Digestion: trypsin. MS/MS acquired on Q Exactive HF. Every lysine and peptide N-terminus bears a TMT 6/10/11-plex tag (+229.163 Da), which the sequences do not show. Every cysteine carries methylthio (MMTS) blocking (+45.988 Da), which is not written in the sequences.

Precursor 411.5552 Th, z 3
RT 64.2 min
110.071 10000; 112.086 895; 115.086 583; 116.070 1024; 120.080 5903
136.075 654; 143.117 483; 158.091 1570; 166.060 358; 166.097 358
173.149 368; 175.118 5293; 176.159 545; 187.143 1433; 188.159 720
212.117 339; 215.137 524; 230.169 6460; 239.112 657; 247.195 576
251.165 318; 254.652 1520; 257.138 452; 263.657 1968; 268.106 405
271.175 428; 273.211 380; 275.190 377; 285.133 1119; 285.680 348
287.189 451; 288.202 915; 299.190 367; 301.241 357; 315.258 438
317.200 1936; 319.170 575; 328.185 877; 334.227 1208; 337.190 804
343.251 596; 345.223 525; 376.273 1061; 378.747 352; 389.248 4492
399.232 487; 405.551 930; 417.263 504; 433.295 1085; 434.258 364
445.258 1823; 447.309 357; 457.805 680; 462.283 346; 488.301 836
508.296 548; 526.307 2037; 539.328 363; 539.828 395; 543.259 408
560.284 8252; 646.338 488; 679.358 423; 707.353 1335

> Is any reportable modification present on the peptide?
None.

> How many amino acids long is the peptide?
Residues: 8.

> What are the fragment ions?
imm H: 110.071
imm R-NH3: 112.086
imm F: 120.080
y1-NH3: 158.091
y1: 175.118
TL-CO internal: 187.143
TL internal: 215.137
cleaved tag: 230.169
HT internal: 239.112
y4-H2O²⁺: 254.652
FH-CO internal: 257.138
y4²⁺: 263.657
y2-NH3: 271.175
FH internal: 285.133
y2: 288.202
b1: 317.200
y5-H2O²⁺: 328.185
y5²⁺: 337.190
y3: 389.248
prec-H2O³⁺: 405.551
a2: 417.263
b2: 445.258
y4-H2O: 508.296
y4: 526.307
b3-NH3: 543.259
b3: 560.284
a4: 679.358
b4: 707.353

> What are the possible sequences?
SQDFHTLR
Match confidence: secure